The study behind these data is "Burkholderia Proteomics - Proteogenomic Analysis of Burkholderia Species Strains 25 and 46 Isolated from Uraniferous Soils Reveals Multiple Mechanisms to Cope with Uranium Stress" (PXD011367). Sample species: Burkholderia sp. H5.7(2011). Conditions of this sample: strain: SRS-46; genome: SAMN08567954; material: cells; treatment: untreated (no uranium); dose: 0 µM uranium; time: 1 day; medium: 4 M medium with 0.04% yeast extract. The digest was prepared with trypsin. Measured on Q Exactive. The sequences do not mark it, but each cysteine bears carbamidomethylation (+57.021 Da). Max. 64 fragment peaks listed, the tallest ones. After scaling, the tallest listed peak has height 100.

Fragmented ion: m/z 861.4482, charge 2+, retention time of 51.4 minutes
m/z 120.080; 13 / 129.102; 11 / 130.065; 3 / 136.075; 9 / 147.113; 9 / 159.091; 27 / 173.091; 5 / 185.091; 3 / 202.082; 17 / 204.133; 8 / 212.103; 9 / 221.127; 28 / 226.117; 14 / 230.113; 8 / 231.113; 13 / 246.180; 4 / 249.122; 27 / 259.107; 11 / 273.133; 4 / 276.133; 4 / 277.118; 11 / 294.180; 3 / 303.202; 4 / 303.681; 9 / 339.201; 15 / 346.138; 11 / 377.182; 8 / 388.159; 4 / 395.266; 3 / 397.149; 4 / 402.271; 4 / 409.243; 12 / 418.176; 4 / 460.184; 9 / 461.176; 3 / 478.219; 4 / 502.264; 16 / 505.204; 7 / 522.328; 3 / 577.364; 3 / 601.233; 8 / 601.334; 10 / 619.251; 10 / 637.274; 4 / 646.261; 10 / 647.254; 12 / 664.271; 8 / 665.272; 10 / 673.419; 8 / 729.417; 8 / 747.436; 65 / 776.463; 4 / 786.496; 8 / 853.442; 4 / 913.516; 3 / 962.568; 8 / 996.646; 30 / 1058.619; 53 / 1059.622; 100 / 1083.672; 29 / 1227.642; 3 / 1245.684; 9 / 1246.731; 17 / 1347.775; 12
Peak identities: F immonium (120.08), y1-H2O (129.10), Y immonium (136.08), y1 (147.11), W immonium (159.09), y2 (246.18), a2 (249.12), b2-H2O (259.11), b2 (277.12), int. IPQ (339.20), b3-H2O (346.14), int. SNW (388.16), y3 (409.24), b4-H2O (460.18), int. PQLY (502.26), y4 (522.33), int. PQLYV (601.33), b5-H2O (646.26), b5 (664.27), y6 (747.44), y9 (1058.62)
Proposed peptide: EFSNWPTIPQLYVK
Certainty: near certain
Modifications: none; Theoretical neutral mass: 1720.8825 Da; Share of listed intensity explained: 42%; Bonds covered: 7 of 13; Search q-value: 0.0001; Observed mass: 1720.882 Da; Residues whose order the peaks leave open: E1-F2, S3-W5, P6-I8, P9-Q10